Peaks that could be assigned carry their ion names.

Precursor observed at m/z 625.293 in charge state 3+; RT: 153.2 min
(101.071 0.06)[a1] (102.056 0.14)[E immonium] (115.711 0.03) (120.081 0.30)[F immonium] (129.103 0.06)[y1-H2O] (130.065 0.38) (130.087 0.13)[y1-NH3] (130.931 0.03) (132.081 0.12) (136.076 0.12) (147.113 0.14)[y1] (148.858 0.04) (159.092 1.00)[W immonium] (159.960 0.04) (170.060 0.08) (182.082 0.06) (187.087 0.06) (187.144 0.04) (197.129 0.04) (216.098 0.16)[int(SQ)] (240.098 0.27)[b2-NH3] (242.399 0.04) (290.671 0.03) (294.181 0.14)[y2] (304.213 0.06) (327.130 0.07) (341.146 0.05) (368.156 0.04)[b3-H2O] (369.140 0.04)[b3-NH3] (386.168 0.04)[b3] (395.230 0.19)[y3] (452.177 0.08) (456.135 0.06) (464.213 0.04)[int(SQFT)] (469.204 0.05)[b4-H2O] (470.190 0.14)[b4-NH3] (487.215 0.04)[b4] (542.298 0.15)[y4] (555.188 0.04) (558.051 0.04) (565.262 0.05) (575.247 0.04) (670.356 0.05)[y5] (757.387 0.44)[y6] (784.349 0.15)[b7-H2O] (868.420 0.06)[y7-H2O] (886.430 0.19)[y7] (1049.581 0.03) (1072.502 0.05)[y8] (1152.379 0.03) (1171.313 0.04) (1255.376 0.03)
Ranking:
1) QQETLSDWESQFTFK - high, 99%
PTMs: none | Chemical formula: C84H120N20O29 | Calculated monoisotopic mass: 1872.8530 Da | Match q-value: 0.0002 | From protein: Membrane-associated progesterone receptor component 1 (PGRMC1, O00264) | Termini: one end was not made by the enzyme

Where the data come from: Species: Homo sapiens. Sample details: material: brain microvessels; extract: tryptic peptides (FASP). The peptides result from digestion with trypsin. Spectra were acquired by HCD fragmentation; the instrument was Q Exactive HF.